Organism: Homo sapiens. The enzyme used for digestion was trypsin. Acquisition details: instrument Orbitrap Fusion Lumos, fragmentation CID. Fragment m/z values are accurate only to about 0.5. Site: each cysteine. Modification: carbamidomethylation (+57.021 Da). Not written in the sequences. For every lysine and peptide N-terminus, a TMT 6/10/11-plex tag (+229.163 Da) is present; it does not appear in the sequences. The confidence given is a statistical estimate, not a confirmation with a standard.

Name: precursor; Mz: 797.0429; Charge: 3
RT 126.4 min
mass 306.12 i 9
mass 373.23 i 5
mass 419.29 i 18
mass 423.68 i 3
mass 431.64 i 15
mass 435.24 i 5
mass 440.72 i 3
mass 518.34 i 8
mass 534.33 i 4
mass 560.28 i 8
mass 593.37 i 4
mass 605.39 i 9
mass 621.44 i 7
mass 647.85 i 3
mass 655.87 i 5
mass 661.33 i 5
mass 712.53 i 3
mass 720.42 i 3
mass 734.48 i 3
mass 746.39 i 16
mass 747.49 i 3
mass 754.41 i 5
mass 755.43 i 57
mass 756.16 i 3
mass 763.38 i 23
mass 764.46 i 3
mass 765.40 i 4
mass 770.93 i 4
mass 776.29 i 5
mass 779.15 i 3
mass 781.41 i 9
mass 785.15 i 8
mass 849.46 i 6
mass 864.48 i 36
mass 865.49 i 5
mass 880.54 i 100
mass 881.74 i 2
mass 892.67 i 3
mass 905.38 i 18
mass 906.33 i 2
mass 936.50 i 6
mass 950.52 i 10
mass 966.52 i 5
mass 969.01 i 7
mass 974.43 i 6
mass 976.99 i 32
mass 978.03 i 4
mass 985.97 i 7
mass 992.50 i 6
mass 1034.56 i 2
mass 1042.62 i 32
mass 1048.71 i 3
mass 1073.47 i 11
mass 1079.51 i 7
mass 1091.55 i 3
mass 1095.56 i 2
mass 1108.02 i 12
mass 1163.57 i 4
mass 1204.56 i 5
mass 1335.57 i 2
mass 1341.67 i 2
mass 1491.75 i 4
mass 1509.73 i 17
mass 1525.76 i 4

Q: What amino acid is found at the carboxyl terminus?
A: Arginine [R].

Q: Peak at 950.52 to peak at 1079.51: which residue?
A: The gap is 128.99, which matches glutamate (E), residue mass 129.04.

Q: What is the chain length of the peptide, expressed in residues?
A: 19 amino acid residues.

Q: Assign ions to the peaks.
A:
880.54,b6
755.43,y13^2
976.99,b16-H2O^2
1042.62,b17^2
763.38,b5-H2O
419.29,y3
1509.73,y13
746.39,y13-H2O^2
1108.02,b18^2
950.52,y8
781.41,b5
605.39,y5
306.12,y2
518.34,y4
985.97,b16^2
1079.51,y9
936.50,b15^2
849.46,y7
655.87,b10^2
770.93,b12^2
1163.57,b9
593.37,b3
1491.75,y13-H2O
734.48,y6
720.42,b11^2
764.46,b5-H2O isotope
1341.67,y11

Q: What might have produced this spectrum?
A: ESM(ox)STVPADFETDESVLMR
ID confidence: 99%

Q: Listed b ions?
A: b3, b5, b6, b9, b10, b11, b12, b15, b16, b17 and b18.

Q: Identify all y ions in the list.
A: y2, y3, y4, y5, y6, y7, y8, y9, y11 and y13.